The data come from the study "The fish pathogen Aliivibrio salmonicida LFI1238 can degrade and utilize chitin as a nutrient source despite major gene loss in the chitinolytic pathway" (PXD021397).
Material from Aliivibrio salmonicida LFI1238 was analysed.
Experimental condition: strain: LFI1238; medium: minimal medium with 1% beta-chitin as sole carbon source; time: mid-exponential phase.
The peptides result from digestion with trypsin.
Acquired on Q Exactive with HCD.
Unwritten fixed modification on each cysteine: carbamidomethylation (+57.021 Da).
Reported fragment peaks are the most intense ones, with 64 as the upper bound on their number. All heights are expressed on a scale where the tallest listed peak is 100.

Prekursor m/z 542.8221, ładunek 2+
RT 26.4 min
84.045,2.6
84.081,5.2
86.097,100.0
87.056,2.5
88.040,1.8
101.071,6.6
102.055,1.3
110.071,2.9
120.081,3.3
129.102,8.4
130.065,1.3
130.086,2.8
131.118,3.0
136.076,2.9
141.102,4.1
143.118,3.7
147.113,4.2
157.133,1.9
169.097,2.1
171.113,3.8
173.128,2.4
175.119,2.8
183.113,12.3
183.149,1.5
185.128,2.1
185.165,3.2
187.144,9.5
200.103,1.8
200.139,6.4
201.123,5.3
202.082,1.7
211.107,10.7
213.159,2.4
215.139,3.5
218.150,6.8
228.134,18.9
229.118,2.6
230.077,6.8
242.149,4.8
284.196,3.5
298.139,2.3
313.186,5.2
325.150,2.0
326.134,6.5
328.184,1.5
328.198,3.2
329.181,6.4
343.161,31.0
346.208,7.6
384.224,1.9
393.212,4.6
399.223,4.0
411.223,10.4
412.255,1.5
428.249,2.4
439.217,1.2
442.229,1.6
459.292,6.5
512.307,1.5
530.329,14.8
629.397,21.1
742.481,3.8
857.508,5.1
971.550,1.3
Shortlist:
- LNDIVALQAK: 99%
Theoretical neutral mass: 1083.6288 Da; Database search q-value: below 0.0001; Protein: Elongation factor Ts (tsf, B6EK56); Residues the ladder does not order: none
Annotation: 86.10 is imm(L/I); 343.16 is b3; 629.40 is y6; 228.13 is b2; 530.33 is y5; 211.11 is b2-NH3; 129.10 is y1-H2O; 346.21 is y3; 230.08 is int ND; 218.15 is y2; 101.07 is imm(Q); 459.29 is y4; 326.13 is b3-NH3; 329.18 is y3-NH3; 200.14 is a2; 201.12 is y2-NH3; 313.19 is int ALQ; 84.08 is imm(K-NH3); 857.51 is y8; 242.15 is int LQ; 147.11 is y1; 399.22 is int DIVA; 171.11 is int VA; 742.48 is y7; 143.12 is int VA-CO; 284.20 is int IVA; 328.20 is y3-H2O; 185.17 is int IV-CO; 130.09 is y1-NH3; 84.05 is imm(Q-NH3); 229.12 is int DI; 87.06 is imm(N); 213.16 is int IV; 185.13 is int AL; 325.15 is b3-H2O; 384.22 is int ALQA; 157.13 is int AL-CO; 200.10 is int QA; 88.04 is imm(D); 202.08 is int ND-CO; 442.23 is int NDIV; 328.18 is int DIV; 412.26 is int VALQ; 971.55 is y9; 439.22 is b4-NH3